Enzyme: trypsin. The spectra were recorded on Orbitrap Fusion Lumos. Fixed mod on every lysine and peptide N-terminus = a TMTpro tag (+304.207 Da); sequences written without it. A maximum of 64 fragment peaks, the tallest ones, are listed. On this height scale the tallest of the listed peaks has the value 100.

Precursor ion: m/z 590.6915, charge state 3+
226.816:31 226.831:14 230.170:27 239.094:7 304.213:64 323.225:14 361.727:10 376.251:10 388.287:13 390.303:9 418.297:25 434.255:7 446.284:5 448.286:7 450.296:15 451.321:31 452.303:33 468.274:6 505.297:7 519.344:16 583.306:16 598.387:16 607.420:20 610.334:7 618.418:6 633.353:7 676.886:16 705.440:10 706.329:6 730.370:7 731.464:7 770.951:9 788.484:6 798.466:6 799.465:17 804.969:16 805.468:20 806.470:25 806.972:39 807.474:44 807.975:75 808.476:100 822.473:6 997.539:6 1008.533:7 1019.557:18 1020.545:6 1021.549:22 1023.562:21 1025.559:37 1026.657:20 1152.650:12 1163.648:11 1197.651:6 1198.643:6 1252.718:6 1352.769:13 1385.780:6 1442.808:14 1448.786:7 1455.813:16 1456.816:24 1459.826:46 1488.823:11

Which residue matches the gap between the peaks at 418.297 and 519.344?
Gap 101.047: threonine (T), residue mass 101.048.

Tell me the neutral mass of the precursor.
1769.053 Da; that is (m/z − 1.00728) times 3.

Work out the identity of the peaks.
607.420 y2
304.213 y2 2+
361.727 y3 2+
1152.650 y7
1352.769 y9
676.886 y9 2+
418.297 b1
519.344 b2
618.418 b3
705.440 b4
1163.648 b8
798.466 b9 2+
788.484 b5-H2O
390.303 a1

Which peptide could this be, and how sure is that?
{"LTVSTIEDKR": "high"}

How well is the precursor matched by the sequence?
The calculated m/z is 590.6921, so the error is -1.0 ppm.

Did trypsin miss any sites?
Number missed: 1, directly after K9.

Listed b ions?
b1, b2, b3, b4, b8 and b9.

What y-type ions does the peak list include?
y2, y3, y7 and y9.